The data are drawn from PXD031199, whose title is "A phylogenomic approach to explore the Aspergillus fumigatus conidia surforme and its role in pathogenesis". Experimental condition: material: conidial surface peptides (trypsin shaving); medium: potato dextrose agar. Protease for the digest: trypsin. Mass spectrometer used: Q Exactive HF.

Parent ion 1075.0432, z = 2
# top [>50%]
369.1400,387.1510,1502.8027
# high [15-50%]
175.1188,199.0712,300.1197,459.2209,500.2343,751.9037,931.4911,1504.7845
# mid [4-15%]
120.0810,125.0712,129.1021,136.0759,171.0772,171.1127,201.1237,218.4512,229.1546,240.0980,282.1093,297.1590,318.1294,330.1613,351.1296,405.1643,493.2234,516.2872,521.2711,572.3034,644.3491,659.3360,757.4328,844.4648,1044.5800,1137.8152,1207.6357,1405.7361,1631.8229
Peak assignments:
ion	m/z
y1	175.1188
y4	516.2872
y5	644.3491
y6	757.4328
y7	844.4648
y8	931.4911
y9	1044.5800
y10	1207.6357
y12	1405.7361
y13	1502.8027
y13^2	751.9037
y14	1631.8229
b3	318.1294
b4	405.1643
b2-H2O	199.0712
b3-H2O	300.1197
b4-H2O	387.1510
b5-H2O	500.2343
int. SL	201.1237
int. PPTY	459.2209
int. PPTYL	572.3034
int. PPTYLS	659.3360
imm Y	136.0759
Proposed peptide: [Acetyl]-SSTSLEPPTYLSSLQNNIR
Match probability: 99%
Formula: C92H149N25O34
Monoisotopic mass: 2148.0699 Da
Precursor error: +0.9 ppm
Share of listed intensity explained: 65%
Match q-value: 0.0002
Measured neutral mass: 2148.072 Da
Order taken from the database: S1-T3, P8-T9, N16-I18